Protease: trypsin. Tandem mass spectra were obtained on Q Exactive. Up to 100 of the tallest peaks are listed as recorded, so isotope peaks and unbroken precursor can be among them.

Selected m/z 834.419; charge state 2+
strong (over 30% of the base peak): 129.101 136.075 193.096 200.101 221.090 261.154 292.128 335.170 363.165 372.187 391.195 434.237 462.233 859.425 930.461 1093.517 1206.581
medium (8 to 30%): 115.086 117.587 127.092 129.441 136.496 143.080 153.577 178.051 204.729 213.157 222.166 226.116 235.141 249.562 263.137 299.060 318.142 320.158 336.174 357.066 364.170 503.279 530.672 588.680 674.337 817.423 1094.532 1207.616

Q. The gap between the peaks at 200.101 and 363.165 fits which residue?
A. The step is 163.064; tyrosine (Y) has residue mass 163.063 and matches it.

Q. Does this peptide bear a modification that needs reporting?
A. No, none.

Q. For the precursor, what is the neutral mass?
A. 1666.823 Da, from (m/z − 1.00728) × 2.

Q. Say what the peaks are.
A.
115.086 a2
129.101 y1-H2O
136.075 imm. Y
143.080 b2
193.096 int. GY-CO
200.101 b3
213.157 int. VI
221.090 int. GY
235.141 int. YV-CO
261.154 y2
263.137 int. YV
292.128 int. AGY
320.158 int. GYV
335.170 a4
336.174 a4 iso1
363.165 b4
364.170 b4 iso1
372.187 y3-H2O
391.195 int. AGYV
434.237 a5
462.233 b5
503.279 y4
674.337 y6
859.425 y8
930.461 y9
1093.517 y10

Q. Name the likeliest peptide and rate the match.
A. {"AAGYVIYAGQGNLENK": "99%"}